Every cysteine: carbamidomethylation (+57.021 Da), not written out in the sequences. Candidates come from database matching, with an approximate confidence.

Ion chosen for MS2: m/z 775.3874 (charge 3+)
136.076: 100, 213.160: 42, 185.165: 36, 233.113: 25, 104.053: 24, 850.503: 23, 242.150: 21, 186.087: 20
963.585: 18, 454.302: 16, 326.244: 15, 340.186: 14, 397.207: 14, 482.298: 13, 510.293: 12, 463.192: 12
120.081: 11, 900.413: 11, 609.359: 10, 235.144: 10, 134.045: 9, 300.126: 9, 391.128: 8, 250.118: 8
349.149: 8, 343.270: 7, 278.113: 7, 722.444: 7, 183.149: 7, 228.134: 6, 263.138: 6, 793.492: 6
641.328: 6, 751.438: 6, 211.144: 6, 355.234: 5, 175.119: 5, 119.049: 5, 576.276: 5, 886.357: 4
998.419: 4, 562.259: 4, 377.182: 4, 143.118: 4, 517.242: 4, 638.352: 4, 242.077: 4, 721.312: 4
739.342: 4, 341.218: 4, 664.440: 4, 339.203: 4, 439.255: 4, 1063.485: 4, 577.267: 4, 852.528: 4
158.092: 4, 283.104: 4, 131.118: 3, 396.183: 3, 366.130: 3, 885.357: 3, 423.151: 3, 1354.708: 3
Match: VILQPLEGIMGSDYINANYVD, 0.99
PTMs: none | Formula: C104H162N24O34S | Calculated mass: 2323.1406 Da | Bond coverage: 8 of 20 | Precursor neutral mass: 2323.140 Da | Specificity: one end was not made by the enzyme
Fragment annotation: 134.05 y1 | 233.11 y2 | 213.16 b2 | 326.24 b3 | 454.30 b4 | 664.44 b6 | 850.50 b8 | 963.59 b9 | 185.17 a2 | 158.09 internal NA-CO | 183.15 internal PL-CO | 186.09 internal NA | 211.14 internal PL | 228.13 internal IN | 235.14 internal YV-CO | 242.15 internal LQ | 250.12 internal NY-CO | 263.14 internal YV | 278.11 internal NY | 339.20 internal LQP | 340.19 internal PLE | 349.15 internal ANY | 355.23 internal ILQ | 366.13 internal SDY | 377.18 internal NYV | 391.13 internal MGSD | 397.21 internal PLEG | 423.15 internal GSDY | 463.19 internal NANY | 510.29 internal PLEGI | 641.33 internal PLEGIM | 104.05 Imm-M | 136.08 Imm-Y

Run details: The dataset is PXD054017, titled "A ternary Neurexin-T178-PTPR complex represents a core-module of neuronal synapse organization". The study covers Mus musculus and Rattus norvegicus. The digest was prepared with trypsin.